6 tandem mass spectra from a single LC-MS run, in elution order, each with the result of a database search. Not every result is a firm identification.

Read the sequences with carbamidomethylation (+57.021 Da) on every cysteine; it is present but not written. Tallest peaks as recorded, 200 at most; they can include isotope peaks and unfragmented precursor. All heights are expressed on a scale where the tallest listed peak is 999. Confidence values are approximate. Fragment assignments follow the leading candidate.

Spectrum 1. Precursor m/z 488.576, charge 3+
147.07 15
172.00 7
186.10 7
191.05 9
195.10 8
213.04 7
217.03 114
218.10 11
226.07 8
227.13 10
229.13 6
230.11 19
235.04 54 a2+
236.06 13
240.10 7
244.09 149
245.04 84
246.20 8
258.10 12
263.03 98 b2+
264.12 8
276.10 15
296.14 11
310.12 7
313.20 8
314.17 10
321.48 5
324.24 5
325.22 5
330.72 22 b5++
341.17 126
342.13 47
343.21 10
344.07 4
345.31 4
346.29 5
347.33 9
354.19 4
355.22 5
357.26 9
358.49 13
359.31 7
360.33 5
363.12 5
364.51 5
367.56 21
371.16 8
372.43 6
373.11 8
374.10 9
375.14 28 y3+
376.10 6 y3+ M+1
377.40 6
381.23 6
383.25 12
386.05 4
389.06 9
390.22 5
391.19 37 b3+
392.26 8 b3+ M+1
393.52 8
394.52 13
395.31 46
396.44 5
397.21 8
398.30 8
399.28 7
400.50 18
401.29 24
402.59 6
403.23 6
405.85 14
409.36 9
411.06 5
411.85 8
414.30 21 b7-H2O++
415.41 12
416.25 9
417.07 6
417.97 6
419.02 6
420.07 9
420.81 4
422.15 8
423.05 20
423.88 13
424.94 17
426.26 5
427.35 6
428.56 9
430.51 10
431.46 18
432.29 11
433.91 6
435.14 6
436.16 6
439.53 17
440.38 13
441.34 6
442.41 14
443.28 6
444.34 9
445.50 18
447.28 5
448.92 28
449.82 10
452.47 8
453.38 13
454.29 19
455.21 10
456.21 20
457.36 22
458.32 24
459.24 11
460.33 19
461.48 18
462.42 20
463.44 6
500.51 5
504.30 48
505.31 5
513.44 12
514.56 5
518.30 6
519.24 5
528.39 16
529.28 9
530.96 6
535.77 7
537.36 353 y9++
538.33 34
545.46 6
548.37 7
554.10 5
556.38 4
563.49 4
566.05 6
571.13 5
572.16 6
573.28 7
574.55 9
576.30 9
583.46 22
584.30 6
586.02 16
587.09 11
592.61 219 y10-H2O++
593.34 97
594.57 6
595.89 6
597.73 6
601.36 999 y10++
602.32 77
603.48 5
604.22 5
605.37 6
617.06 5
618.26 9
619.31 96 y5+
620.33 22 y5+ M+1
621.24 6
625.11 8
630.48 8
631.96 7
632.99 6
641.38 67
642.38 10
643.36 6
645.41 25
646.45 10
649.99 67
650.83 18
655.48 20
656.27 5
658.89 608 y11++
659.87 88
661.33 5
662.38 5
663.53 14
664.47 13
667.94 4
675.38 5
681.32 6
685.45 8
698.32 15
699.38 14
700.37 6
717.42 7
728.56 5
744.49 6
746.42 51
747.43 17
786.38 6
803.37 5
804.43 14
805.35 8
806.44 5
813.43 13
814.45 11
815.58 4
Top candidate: FDQLRGQN[Deamidated]EVEK - 0.98
Backbone bonds with an ion: 6 of 11
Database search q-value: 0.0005
From protein: P110 membrane protein (p110, Q600G1)

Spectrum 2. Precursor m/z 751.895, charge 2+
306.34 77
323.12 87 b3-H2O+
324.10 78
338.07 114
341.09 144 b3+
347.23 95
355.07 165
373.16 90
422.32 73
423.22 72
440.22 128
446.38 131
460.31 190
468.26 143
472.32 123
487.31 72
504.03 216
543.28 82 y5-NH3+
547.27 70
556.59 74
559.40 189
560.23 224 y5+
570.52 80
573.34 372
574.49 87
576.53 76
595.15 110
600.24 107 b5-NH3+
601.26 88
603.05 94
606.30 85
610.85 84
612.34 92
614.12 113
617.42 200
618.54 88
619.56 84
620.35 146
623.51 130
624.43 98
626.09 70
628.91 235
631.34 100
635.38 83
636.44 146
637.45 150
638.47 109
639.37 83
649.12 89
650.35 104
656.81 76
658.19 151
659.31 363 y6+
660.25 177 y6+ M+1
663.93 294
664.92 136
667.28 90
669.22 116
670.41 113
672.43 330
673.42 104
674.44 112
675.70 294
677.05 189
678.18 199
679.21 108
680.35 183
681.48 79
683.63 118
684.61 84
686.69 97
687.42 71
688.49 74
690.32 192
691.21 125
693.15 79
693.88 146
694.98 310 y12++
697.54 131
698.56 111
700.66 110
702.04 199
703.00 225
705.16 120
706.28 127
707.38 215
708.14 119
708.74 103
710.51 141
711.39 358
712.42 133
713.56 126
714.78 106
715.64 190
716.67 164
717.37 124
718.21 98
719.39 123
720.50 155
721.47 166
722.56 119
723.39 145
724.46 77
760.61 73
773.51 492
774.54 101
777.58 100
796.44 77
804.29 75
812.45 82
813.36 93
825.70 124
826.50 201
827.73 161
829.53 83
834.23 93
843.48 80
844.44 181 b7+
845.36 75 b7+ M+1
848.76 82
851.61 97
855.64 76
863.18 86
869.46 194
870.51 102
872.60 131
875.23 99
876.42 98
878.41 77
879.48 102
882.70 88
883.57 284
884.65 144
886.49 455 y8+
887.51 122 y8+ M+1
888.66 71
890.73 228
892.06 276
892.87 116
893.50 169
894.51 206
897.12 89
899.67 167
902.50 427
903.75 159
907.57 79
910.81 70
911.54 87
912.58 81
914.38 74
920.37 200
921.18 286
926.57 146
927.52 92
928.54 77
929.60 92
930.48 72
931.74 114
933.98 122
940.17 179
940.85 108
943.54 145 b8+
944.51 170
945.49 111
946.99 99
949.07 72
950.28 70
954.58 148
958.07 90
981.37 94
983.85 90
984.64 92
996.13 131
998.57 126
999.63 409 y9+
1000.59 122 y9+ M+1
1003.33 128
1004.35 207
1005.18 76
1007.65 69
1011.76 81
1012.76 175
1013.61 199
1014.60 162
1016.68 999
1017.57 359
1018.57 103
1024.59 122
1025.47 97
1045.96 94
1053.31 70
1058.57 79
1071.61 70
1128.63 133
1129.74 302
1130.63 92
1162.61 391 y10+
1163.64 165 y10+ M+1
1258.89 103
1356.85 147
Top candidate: NPEYIQVVNN[Deamidated]AIK - 0.80; else NPEYIQVVN[Deamidated]NAIK - 0.15
From protein: DUF1410 domain-containing protein (mhp447, Q600K8)

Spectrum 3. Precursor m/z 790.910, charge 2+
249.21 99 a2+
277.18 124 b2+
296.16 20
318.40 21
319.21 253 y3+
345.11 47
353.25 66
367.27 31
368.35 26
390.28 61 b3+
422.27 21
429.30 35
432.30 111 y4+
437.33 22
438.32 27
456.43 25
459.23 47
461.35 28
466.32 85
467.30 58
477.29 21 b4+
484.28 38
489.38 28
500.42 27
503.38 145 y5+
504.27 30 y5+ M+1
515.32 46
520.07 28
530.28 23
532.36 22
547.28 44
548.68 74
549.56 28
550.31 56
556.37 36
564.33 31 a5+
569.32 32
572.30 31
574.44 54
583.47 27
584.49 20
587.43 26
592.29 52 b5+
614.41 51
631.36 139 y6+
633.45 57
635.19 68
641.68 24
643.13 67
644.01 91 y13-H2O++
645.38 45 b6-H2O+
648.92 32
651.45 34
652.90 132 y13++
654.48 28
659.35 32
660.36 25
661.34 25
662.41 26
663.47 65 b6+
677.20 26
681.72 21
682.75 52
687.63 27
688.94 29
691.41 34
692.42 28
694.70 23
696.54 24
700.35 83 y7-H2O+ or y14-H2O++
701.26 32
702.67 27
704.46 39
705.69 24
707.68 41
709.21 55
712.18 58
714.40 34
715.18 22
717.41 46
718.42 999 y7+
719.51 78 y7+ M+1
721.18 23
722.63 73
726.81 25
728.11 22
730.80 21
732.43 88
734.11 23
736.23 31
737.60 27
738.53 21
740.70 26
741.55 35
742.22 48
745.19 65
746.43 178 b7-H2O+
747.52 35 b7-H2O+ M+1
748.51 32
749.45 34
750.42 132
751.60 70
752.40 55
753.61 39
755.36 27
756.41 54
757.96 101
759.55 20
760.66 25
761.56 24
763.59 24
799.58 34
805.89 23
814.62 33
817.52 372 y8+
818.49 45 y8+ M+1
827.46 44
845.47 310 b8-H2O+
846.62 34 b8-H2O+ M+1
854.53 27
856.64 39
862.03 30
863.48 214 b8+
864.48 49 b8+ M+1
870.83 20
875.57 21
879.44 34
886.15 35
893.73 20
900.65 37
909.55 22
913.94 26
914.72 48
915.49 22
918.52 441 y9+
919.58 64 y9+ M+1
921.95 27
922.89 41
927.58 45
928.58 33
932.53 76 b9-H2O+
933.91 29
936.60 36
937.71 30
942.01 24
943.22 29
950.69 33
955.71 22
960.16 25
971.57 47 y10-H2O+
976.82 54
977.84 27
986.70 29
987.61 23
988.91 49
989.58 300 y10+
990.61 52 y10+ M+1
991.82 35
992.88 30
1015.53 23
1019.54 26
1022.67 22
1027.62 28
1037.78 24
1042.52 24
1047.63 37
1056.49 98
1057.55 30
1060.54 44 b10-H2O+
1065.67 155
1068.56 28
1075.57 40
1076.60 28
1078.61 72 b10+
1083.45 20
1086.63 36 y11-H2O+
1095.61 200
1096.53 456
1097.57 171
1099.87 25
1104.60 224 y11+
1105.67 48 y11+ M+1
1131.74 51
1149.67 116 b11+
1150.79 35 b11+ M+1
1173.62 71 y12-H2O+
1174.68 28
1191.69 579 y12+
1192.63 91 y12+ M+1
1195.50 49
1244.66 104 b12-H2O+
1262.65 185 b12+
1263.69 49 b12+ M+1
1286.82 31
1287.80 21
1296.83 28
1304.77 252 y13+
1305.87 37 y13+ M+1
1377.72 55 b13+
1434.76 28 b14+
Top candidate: YLISDATVSQALN[Deamidated]GK - 0.98
Backbone bonds with an ion: 13 of 14
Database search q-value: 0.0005
From protein: Protein translocase subunit SecF (secD, Q601R2)

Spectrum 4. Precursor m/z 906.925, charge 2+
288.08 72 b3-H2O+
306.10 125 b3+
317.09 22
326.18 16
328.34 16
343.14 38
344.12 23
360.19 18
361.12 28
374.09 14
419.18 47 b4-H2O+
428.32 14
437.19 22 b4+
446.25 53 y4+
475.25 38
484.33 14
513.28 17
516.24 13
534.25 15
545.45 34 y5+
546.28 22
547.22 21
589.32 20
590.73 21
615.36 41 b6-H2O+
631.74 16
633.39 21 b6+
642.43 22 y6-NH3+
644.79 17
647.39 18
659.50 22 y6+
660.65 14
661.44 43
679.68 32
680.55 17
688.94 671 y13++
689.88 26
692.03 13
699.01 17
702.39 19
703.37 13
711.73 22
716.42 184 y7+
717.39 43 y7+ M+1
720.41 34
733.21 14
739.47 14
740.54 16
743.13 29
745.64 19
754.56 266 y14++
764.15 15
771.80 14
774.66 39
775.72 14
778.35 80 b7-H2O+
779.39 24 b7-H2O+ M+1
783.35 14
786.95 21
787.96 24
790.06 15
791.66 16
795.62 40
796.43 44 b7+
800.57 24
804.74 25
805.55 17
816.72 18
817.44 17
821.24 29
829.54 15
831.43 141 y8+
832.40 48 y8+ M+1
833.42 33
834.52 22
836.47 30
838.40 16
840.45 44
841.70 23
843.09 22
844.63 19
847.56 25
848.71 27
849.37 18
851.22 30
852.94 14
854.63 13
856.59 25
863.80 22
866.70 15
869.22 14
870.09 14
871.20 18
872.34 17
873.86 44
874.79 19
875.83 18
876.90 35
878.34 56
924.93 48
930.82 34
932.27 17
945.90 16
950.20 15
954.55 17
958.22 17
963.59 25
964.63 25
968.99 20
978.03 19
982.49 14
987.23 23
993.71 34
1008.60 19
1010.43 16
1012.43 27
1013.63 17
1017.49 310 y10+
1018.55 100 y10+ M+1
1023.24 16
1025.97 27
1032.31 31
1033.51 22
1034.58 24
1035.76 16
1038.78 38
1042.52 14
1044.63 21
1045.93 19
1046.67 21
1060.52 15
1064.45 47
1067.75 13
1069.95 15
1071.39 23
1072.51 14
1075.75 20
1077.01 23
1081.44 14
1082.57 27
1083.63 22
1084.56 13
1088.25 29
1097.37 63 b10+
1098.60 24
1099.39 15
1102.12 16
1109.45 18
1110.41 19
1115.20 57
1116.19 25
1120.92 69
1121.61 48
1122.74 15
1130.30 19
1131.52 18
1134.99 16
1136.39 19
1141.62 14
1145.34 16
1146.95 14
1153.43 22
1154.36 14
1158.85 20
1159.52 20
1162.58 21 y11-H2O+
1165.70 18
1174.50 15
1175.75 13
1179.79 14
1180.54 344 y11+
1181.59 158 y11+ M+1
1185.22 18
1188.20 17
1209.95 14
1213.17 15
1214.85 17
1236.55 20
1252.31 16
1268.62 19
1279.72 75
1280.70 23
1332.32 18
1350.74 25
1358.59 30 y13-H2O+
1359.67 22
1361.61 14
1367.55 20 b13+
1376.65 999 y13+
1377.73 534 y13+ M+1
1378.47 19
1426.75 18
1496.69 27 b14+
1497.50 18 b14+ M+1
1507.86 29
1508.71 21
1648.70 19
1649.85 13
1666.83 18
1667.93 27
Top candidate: GFTMPVYDAN[Deamidated]GNVEGLK - 0.98
Backbone bonds with an ion: 10 of 16
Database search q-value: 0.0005
From protein: Membrane lipoprotein (mhp640, Q5ZZR7)

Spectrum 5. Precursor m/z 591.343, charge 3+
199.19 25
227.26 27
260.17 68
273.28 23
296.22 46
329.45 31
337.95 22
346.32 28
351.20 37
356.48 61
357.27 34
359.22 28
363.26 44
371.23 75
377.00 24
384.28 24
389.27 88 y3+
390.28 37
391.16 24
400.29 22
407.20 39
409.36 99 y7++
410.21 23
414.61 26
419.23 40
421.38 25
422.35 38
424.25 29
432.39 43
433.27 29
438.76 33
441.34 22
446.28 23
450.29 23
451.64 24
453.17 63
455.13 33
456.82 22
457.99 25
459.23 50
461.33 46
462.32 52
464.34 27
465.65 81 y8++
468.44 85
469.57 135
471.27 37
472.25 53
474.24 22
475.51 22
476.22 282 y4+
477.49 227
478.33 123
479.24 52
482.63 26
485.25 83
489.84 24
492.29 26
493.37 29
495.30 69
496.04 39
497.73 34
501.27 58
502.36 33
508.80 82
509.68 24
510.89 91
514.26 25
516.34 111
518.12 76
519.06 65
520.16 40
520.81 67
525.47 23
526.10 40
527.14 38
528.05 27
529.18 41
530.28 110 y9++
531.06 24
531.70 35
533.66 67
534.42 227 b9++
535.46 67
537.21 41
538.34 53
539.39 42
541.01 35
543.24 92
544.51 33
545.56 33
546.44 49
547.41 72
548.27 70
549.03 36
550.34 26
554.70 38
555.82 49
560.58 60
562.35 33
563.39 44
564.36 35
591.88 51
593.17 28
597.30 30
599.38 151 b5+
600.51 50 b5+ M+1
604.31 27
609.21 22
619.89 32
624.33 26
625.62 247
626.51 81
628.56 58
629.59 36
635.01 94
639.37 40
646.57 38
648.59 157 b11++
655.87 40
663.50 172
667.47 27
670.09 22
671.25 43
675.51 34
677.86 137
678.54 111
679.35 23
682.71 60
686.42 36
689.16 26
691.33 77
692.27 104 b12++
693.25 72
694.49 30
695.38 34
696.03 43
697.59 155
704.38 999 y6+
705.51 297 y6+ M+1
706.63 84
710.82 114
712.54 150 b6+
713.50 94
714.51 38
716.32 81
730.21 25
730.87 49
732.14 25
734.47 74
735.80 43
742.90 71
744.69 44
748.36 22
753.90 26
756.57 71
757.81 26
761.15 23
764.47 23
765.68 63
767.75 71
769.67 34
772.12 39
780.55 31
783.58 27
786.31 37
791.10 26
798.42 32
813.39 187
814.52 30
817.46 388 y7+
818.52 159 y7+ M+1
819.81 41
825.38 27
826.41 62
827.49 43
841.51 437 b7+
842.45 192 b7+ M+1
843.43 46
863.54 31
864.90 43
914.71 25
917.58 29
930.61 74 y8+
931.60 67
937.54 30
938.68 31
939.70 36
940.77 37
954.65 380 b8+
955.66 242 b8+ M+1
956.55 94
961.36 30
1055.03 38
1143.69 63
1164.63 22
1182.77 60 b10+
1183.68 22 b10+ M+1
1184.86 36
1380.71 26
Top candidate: KIDELIELIDLSELK picked at isotope +1 - 0.99
Backbone bonds with an ion: 8 of 14
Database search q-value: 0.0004
From protein: Multidrug resistance protein homolog (pr2, Q5ZZM1)

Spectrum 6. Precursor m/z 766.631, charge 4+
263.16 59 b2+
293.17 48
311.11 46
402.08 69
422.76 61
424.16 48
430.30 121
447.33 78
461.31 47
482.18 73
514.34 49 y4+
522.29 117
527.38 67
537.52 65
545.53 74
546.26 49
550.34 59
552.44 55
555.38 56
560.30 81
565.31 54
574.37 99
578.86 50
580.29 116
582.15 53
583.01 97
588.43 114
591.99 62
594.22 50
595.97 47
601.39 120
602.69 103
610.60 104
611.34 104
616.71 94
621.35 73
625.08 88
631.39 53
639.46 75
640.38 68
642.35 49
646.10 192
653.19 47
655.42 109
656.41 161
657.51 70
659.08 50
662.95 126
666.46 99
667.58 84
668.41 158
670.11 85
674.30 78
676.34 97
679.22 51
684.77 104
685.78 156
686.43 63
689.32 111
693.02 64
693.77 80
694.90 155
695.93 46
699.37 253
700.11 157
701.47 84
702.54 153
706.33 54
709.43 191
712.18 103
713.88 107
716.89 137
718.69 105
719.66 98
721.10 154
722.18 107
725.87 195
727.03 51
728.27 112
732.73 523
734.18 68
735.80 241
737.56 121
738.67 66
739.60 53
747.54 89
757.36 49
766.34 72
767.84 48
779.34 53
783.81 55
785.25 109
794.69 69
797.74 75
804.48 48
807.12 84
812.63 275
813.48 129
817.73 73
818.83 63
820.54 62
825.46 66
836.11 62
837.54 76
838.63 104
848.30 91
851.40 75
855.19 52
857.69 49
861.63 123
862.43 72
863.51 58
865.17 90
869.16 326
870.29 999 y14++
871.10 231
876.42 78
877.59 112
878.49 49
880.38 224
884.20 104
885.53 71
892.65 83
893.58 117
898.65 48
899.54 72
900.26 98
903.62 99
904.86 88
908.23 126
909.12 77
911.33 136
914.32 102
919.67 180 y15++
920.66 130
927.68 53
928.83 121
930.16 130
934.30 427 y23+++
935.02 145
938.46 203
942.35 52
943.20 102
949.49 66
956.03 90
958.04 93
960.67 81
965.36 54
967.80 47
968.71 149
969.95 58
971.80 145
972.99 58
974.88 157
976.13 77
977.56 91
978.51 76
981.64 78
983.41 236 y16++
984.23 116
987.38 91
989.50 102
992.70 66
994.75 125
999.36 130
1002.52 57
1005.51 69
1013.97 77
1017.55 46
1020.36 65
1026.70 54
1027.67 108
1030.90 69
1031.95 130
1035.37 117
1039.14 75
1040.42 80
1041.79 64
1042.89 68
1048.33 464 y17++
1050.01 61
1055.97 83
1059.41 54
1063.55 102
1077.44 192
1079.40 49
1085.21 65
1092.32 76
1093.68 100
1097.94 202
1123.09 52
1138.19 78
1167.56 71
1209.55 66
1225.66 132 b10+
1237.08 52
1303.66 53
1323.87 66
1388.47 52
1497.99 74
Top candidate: VYYSENLVEQVNEFETSFEIKPLER picked at isotope +1 - 0.70

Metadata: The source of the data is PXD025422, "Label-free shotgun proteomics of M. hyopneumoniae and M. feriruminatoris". Species listed for the study: Mesomycoplasma hyopneumoniae 232 and Mycoplasma feriruminatoris. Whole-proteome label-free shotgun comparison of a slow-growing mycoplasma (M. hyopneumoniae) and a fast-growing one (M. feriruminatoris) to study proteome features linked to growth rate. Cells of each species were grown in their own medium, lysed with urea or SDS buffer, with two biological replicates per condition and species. Sample details: strain: 232; material: cells; medium: Hayflick medium without glucose with 0.5% sodium pyruvate; time: 48 h growth. Digestion of the proteins employed trypsin. Instrument = LTQ Orbitrap Velos; fragmentation = CID. MS2 resolution: low (0.5 m/z tolerance).